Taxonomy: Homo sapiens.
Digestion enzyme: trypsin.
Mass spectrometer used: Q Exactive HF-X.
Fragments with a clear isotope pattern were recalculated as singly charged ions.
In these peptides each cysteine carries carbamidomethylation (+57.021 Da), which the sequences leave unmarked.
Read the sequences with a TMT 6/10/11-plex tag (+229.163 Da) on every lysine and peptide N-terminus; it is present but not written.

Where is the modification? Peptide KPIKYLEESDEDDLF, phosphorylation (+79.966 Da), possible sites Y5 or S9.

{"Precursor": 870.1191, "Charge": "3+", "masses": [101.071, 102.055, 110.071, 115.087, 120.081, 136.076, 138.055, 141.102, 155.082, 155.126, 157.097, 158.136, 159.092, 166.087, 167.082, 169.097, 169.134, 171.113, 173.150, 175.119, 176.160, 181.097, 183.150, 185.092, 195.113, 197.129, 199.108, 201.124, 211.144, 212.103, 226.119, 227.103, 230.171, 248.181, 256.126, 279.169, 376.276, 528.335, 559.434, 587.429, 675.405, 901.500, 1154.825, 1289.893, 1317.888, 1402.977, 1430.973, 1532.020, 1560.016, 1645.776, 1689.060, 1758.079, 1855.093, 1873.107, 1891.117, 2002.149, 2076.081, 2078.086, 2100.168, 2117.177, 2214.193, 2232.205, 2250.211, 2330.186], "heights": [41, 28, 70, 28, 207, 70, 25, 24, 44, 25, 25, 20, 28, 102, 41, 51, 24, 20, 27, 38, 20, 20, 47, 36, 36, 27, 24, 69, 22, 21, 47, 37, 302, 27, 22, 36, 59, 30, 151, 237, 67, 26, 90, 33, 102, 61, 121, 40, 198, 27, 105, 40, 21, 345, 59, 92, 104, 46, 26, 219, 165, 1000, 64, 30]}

S9 accounts for b6 at 1430.973, b7 at 1560.016 and b8 at 1689.060, which Y5 cannot do. The position is S9, as in KPIKYLEES[+79.9663]DEDDLF.

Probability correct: 0.99
Annotated peaks: 166.087: y1; 279.169: y2; 587.429: b1; 1154.825: b4; 1317.888: b5; 1430.973: b6; 1560.016: b7; 1689.060: b8; 2330.186: b13; 1758.079: b9-H3PO4; 1873.107: b10-H3PO4; 2002.149: b11-H3PO4; 2117.177: b12-H3PO4; 2232.205: b13-H3PO4; 559.434: a1; 1289.893: a5; 1402.977: a6; 1532.020: a7; 183.150: internal PI-CO; 211.144: internal PI; 102.055: immonium E; 120.081: immonium F; 136.076: immonium Y; 230.171: tag ion